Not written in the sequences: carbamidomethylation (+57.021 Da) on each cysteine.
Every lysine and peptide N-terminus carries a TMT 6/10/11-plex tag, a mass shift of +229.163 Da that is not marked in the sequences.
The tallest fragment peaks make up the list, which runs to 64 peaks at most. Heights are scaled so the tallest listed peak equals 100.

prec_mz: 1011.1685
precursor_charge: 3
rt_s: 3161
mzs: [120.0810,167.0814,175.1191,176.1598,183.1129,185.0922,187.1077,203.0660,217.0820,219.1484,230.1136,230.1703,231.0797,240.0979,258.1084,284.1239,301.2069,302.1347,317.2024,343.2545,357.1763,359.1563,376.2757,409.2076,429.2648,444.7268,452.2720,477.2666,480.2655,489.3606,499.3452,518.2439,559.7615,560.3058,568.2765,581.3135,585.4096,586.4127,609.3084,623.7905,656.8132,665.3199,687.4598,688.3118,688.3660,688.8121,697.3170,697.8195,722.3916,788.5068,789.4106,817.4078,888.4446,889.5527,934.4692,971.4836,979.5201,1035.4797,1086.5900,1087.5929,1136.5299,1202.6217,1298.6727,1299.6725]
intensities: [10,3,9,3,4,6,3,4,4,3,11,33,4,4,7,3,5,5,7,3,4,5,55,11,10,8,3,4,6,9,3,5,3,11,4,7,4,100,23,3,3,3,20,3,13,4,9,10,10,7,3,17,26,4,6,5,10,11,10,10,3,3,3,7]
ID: AQMQEAM[Oxidation]TQEVSDVFSDTTTPIK
Probability: 99%
Theoretical neutral mass: 3030.4931 Da
Matched intensity: 64%
Bonds covered: 14 of 22
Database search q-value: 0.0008
From protein: Vinculin (Vcl, Q64727)
Position in protein: 585-607
Species: Mus musculus
Neutral mass: 3030.484 Da
Fragment ions:
mz,ion
586.41,y(3)+
376.28,y(1)+
230.17,cleaved tag
888.44,b(6)+
687.46,y(4)+
817.41,b(5)+
688.37,b(4)+
1035.48,b(7)+
560.31,b(3)+
230.11,int. TQ
429.26,b(2)+
120.08,imm. F
489.36,y(2)+
258.11,int. QE
788.51,y(5)+
359.16,int. TQE
301.21,b(1)+
302.13,int. VSD
971.48,b(7)-CH4SO+
889.55,y(6)+
217.08,int. DT
357.18,int. QEV
240.10,int. QE-H2O
203.07,int. SD
1136.53,b(8)+
284.12,int. VSD-H2O
187.11,int. VS
789.41,a(5)+

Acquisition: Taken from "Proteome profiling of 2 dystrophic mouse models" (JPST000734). Organism of origin: Mus musculus. Muscle cryosections lysed in SDS, filter-aided digestion with trypsin, TMT10plex labelling, IPG-IEF pH 3.7-4.9 peptide fractionation; nanoLC C18 with DMSO/formic acid gradient, Q Exactive data-dependent top-5 HCD. Conditions of this sample: strain: C57BL/6 background; material: tibialis anterior muscle; health: mixed: healthy and Duchenne muscular dystrophy models; multiplexed genotypes: wild type, mdx, mdx52 (3 mice each); fraction: IEF fraction 13. Protein digestion was performed with trypsin. Data were collected with HCD fragmentation on Q Exactive.